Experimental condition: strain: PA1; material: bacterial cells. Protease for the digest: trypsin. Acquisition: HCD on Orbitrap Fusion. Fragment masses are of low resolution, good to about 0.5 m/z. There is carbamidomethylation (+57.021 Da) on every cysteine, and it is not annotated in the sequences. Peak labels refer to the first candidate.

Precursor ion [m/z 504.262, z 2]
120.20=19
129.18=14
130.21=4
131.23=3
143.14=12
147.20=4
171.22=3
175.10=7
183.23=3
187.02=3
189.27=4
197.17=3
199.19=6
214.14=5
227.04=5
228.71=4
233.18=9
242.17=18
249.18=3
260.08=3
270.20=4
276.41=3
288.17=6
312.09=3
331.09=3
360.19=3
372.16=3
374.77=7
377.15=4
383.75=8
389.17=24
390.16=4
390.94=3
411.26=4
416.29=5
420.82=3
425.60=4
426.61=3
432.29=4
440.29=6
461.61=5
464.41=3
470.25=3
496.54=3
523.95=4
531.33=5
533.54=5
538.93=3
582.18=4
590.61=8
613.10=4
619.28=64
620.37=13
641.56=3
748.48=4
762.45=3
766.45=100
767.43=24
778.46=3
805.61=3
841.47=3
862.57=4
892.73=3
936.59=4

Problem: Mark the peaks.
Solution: 175.10: y1, 288.17: y2, 619.28: y5, 766.45: y6, 129.18: b2, 242.17: b3, 270.20: y2-H2O, 214.14: a3, 389.17: b4 or y3, 120.20: immonium F, 620.37: y5 13C, 767.43: y6 13C

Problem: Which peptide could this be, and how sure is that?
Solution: AGIFDDTLR (confidence 0.99)

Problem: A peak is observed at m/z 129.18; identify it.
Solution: The signal at m/z 129.18 corresponds to b2, namely the first 2 residues (AG), charge 1+.